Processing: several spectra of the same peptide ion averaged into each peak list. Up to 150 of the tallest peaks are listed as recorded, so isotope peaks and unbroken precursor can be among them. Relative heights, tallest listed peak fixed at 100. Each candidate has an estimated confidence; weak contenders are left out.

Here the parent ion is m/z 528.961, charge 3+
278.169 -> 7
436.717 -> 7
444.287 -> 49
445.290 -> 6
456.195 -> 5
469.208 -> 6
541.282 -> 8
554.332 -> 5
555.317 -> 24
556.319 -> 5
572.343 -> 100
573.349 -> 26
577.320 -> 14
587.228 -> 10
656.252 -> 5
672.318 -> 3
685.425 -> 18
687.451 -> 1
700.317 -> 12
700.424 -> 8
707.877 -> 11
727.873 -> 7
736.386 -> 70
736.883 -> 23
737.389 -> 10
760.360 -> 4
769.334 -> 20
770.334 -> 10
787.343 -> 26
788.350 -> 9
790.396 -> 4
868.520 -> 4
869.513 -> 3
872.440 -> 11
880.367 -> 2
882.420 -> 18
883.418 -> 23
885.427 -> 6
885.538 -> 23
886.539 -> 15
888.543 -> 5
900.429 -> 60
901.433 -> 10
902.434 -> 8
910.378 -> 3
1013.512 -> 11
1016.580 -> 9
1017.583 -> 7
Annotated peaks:
444.287  y4
572.343  y5 +Q
685.425  y6 +I
885.538  y8 +SL
1016.580  y9 +M
577.320  y10 2+ +H
707.877  y12 2+ +NF
736.386  y13 2+ +G
700.317  b6
787.343  b7 +S
900.429  b8 +L
1013.512  b9 +I
555.317  y5-NH3
868.520  y8-NH3
727.873  y13-NH3 2+
769.334  b7-H2O
882.420  b8-H2O
672.318  a6
872.440  a8
456.195  GNFH internal
445.290  y4 M+1
556.319  y5-NH3 M+1
573.349  y5 M+1
736.883  y13 2+ M+1
737.389  y13 2+ M+2
770.334  b7-H2O M+1
788.350  b7 M+1
869.513  y8-NH3 M+1
886.539  y8 M+1
901.433  b8 M+1
902.434  b8 M+2
1017.583  y9 M+1
Proposed sequence: IGNFHMSLIQGVIR
Certainty: 0.99
Other possibilities: none in contention
Chemical formula: C71H117N21O18S
Theoretical neutral mass: 1583.8606 Da
Backbone bonds with an ion: 9 of 13
Order not shown by the fragments: N3-F4, G11-R14

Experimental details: The sample derives from Zea mays. Which fragmentation method? CID.